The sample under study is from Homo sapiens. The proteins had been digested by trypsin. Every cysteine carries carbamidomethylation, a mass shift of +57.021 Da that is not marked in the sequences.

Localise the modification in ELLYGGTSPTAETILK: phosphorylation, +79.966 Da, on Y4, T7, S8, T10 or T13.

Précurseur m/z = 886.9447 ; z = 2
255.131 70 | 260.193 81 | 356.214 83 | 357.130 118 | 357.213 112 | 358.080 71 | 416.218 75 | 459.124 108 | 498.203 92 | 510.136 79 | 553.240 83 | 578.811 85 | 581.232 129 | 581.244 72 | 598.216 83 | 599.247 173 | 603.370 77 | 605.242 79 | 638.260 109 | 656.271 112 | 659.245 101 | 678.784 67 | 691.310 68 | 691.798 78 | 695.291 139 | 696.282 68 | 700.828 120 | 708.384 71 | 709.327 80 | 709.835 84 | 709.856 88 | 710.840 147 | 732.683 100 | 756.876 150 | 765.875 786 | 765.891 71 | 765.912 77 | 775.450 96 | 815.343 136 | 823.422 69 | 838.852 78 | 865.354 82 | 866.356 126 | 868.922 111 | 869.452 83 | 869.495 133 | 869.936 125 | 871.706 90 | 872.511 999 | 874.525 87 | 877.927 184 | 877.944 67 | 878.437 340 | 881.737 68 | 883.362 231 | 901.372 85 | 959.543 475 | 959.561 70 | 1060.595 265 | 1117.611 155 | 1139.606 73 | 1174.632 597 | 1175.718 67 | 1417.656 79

ELLY[Phospho]GGTSPTAETILK, modified at Y4. b_4 at 599.247, y_10 at 1060.595 and y_12 at 1174.632 can be explained by Y4 but not by T7. The fragment evidence, y_9 at 959.543, y_10 at 1060.595 and y_12 at 1174.632, agrees with Y4 but not with S8. A fit to y_8 at 872.511, y_9 at 959.543 and y_12 at 1174.632 is obtained with Y4 and not with T10.

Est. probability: 0.99
Fragment assignments: 872.511 = y_8 | 765.875 = y_14^2+ | 1174.632 = y_12 | 959.543 = y_9 | 878.437 = parent-NH3^2+ | 1060.595 = y_10 | 883.362 = b_8-H2O | 877.927 = parent-H2O^2+ | 599.247 = b_4 | 1117.611 = y_11 | 756.876 = y_14-H2O^2+ | 695.291 = b_6-H2O | 581.232 = b_4-H2O | 700.828 = y_13-NH3^2+ | 656.271 = b_5 | 638.260 = b_5-H2O | 459.124 = Y[Phospho]GGT internal | 775.450 = y_7 | 578.811 = y_12-H2O^2+ | 901.372 = b_8 | 709.835 = y_13^2+ iso1 | 356.214 = b_3 | 260.193 = y_2 | 709.327 = y_13^2+ | 1417.656 = y_13 | 603.370 = y_5 | 358.080 = Y[Phospho]GG internal